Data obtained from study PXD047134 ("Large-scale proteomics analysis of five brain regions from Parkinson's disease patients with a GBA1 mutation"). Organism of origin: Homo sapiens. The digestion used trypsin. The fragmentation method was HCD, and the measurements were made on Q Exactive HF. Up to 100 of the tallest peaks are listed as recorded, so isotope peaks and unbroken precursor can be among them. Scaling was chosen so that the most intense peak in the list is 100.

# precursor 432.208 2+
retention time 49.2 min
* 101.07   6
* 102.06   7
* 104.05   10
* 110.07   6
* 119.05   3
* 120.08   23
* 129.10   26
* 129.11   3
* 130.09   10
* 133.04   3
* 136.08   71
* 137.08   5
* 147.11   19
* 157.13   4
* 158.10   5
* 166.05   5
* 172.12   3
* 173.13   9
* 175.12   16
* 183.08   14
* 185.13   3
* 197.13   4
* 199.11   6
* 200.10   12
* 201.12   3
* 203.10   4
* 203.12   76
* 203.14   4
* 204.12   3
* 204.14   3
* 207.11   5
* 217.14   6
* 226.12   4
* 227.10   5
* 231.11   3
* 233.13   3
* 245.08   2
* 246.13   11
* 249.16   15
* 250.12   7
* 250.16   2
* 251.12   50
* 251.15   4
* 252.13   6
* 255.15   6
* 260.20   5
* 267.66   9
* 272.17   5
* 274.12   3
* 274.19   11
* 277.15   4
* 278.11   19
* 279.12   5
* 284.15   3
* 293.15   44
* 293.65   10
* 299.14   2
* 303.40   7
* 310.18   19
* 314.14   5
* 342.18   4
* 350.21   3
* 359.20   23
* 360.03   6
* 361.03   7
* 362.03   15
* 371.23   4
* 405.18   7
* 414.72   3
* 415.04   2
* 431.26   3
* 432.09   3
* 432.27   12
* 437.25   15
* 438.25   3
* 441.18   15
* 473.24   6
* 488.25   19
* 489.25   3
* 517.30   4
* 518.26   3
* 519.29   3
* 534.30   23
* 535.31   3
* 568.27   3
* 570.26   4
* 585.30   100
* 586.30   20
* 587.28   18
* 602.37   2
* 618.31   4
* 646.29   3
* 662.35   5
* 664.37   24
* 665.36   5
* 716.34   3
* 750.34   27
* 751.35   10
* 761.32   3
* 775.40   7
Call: FMPESPR
How sure: 0.99
Mods: none
Molecular formula: C38H58N10O11S
Calculated mass: 862.4007 Da
Share of listed intensity explained: 34%
Cleavages seen: 6 of 6
Labelled peaks: 102.06 -> immonium E, 104.05 -> immonium M, 120.08 -> immonium F, 129.11 -> immonium R, 175.12 -> y1, 251.12 -> a2, 252.13 -> a2 13C, 255.15 -> y2-NH3, 272.17 -> y2, 284.15 -> y5-H2O^2, 293.15 -> y5^2, 293.65 -> y5^2 13C, 314.14 -> int PES, 342.18 -> y3-NH3, 359.20 -> y3, 488.25 -> y4, 489.25 -> y4 13C, 568.27 -> y5-NH3, 585.30 -> y5, 586.30 -> y5 13C, 716.34 -> y6